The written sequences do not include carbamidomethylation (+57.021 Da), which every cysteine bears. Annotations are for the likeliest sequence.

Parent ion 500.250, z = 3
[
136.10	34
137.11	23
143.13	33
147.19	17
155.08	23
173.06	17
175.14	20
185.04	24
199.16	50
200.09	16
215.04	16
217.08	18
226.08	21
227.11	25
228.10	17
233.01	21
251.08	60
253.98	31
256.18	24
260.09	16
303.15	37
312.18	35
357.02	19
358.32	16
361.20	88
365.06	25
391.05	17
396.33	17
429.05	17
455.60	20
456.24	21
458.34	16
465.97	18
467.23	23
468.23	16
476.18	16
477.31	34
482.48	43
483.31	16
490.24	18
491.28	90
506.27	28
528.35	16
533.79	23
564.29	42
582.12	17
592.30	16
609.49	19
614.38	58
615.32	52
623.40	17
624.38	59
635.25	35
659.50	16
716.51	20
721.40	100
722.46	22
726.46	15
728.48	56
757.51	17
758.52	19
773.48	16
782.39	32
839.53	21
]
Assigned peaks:
y1: 185.04
y2: 256.18
y6: 716.51
y7: 773.48
y8^2+: 455.60
b6: 726.46
Call: QQEGFK(+8)GTFPDAR(+10)
Estimated probability: 0.60
Next best: something unlisted (prob. 0.40)
Observed mass: 1497.728 Da

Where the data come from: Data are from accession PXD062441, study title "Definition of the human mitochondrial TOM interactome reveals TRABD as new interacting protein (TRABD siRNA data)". The sample derives from Homo sapiens. Sample details: strain: HEK293 Flp-In T-REx; material: whole cell lysate; medium: SILAC DMEM high glucose with 10% dialyzed FBS; time: 72 h after siRNA transfection; silac mix: TRABD siRNA versus non-targeting siRNA. Digestion of the proteins employed trypsin. MS2 spectra: HCD, acquired on Orbitrap Ascend. Fragment masses are of low resolution, good to about 0.5 m/z.